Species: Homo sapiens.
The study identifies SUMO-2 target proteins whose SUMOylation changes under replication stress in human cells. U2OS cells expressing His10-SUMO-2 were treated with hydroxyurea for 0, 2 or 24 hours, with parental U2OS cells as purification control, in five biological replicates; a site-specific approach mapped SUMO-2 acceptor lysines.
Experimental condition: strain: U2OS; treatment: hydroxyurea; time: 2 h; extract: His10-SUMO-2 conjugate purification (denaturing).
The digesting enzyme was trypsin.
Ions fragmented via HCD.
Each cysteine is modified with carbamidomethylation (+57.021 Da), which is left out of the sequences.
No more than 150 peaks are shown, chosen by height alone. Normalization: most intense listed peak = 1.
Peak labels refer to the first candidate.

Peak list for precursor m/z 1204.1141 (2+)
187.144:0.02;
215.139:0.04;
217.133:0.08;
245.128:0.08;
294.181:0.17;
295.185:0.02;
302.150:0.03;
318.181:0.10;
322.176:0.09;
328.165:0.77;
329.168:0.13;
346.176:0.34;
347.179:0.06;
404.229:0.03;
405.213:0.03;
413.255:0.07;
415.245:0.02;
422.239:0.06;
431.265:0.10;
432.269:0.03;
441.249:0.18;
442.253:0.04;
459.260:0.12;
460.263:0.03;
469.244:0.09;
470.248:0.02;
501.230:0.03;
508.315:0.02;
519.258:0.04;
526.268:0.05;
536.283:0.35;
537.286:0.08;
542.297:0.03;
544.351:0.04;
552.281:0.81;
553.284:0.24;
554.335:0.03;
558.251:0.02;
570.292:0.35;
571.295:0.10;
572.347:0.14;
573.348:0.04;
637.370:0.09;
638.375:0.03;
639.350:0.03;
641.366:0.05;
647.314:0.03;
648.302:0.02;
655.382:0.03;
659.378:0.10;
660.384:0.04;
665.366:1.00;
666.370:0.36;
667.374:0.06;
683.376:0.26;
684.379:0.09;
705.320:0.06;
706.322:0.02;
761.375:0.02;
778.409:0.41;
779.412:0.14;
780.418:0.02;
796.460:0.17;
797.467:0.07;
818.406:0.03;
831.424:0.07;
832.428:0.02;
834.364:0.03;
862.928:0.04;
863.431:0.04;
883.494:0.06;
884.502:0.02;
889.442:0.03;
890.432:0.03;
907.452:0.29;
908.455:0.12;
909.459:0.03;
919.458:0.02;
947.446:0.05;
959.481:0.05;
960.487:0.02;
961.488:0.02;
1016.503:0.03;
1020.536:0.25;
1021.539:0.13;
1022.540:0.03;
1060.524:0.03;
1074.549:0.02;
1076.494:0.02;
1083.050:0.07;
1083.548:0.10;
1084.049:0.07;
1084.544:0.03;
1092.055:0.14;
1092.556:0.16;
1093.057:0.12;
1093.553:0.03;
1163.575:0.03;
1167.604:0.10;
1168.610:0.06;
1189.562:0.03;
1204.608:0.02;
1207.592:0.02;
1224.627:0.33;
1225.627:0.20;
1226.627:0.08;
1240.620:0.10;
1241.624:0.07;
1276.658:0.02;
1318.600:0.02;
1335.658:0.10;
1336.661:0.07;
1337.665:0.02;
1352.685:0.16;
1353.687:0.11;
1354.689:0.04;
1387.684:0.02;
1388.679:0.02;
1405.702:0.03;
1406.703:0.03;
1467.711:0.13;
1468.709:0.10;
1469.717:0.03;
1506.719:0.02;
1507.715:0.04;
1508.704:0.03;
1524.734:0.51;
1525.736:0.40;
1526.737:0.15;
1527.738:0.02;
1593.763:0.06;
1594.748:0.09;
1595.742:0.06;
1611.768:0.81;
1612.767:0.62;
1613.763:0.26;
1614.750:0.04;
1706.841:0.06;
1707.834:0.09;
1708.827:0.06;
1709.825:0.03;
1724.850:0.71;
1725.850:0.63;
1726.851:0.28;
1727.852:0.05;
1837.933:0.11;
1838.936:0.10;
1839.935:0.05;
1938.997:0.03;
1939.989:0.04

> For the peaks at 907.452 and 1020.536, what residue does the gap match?
The difference is 113.084, which corresponds to leucine or isoleucine (L/I), residue mass 113.084.

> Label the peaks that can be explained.
y2 294.181 | y3 422.239 | y4 536.283 | y6 778.409 | y7 907.452 | y8 1020.536 | y9 1167.604 | y10 1224.627 | y11 1352.685 | y12 1467.711 | y13 1524.734 | y14 1611.768 | y15 1724.850 | y15^2+ 862.928 | y16 1837.933 | y17 1938.997 | y19^2+ 1092.055 | b3 322.176 | b4 469.244 | b5 570.292 | b6 683.376 | b7 796.460 | b8 883.494 | b12 1240.620 | b13 1387.684 | y3-H2O 404.229 | y3-NH3 405.213 | y4-NH3 519.258 | y5-H2O 647.314 | y5-NH3 648.302 | y7-H2O 889.442 | y7-NH3 890.432 | y10-NH3 1207.592 | y11-NH3 1335.658 | y13-H2O 1506.719 | y13-NH3 1507.715 | y14-H2O 1593.763 | y14-NH3 1594.748 | y15-H2O 1706.841 | y15-NH3 1707.834 | y19-H2O^2+ 1083.050 | y19-NH3^2+ 1083.548 | b5-H2O 552.281 | b6-H2O 665.366 | a4 441.249 | a5 542.297 | a6 655.382 | internal TI-CO 187.144 | internal TI 215.139 | internal PF-CO 217.133 | internal PF 245.128 | internal GFL 318.181 | internal PFT-H2O 328.165 | internal PFT 346.176 | internal IPFT 459.260 | internal PFTIL 572.347 | internal PFTILS 659.378 | y2 isotope 295.185 | internal PFT-H2O isotope 329.168 | internal PFT isotope 347.179 | a4 isotope 442.253 | internal IPFT isotope 460.263 | b4 isotope 470.248 | y4 isotope 537.286 | b5-H2O isotope 553.284 | b5 isotope 571.295 | internal PFTIL isotope 573.348 | internal PFTILS isotope 660.384 | b6-H2O isotope 666.370 | b6-H2O 2nd isotope 667.374 | b6 isotope 684.379 | y6 isotope 779.412 | y6 2nd isotope 780.418 | b7 isotope 797.467 | y15^2+ isotope 863.431 | b8 isotope 884.502 | y7 isotope 908.455 | y7 2nd isotope 909.459 | y8 isotope 1021.539 | y8 2nd isotope 1022.540 | y19-NH3^2+ isotope 1084.049 | y19-NH3^2+ 2nd isotope 1084.544 | y19^2+ isotope 1092.556 | y19^2+ 2nd isotope 1093.057 | y19^2+ 3rd isotope 1093.553 | y9 isotope 1168.610 | y10 isotope 1225.627 | y10 2nd isotope 1226.627 | b12 isotope 1241.624 | y11-NH3 isotope 1336.661 | y11-NH3 2nd isotope 1337.665 | y11 isotope 1353.687 | y11 2nd isotope 1354.689 | b13 isotope 1388.679 | y12 isotope 1468.709 | y12 2nd isotope 1469.717 | y13 isotope 1525.736 | y13 2nd isotope 1526.737 | y13 3rd isotope 1527.738 | y14-NH3 isotope 1595.742 | y14 isotope 1612.767 | y14 2nd isotope 1613.763 | y15-NH3 isotope 1708.827 | y15-NH3 2nd isotope 1709.825 | y15 isotope 1725.850 | y15 2nd isotope 1726.851 | y15 3rd isotope 1727.852 | y16 isotope 1838.936 | y16 2nd isotope 1839.935 | y17 isotope 1939.989

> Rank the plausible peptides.
- (-17.03)-QIPFTILSGDQGFLELENQFK 0.99

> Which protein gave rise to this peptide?
E3 SUMO-protein ligase ZNF451 (ZNF451, Q9Y4E5), residues 972 to 992.